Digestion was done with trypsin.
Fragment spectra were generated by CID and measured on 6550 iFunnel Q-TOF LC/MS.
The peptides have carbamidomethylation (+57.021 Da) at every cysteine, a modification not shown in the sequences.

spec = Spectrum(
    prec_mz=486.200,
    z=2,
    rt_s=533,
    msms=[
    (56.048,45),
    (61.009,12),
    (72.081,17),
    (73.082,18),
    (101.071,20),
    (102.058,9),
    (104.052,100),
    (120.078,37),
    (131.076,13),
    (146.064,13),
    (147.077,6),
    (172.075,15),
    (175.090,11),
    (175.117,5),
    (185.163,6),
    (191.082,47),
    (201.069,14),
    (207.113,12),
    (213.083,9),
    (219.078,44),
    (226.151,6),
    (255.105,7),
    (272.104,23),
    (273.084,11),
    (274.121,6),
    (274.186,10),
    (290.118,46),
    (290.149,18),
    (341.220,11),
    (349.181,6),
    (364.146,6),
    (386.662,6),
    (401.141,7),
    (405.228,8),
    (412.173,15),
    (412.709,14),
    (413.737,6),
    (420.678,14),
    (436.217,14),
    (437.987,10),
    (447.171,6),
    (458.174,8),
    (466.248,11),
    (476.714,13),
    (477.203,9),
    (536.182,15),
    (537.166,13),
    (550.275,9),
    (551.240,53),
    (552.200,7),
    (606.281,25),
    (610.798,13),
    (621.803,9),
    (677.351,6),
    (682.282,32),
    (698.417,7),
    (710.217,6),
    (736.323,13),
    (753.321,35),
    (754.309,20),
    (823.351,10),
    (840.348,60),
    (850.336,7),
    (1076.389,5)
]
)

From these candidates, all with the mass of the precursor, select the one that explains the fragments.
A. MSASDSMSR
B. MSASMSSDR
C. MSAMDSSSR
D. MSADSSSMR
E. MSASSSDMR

MSAMDSSSR, listed as C.

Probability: 0.99
Annotated peaks: 104.052 = imm. M | 175.117 = y1 | 191.082 = a2 | 201.069 = b2-H2O | 219.078 = b2 | 272.104 = b3-H2O | 290.118 = b3 | 349.181 = y3 | 420.678 = y8(2+) | 436.217 = y4 | 536.182 = b5 | 551.240 = y5 | 682.282 = y6 | 753.321 = y7 | 840.348 = y8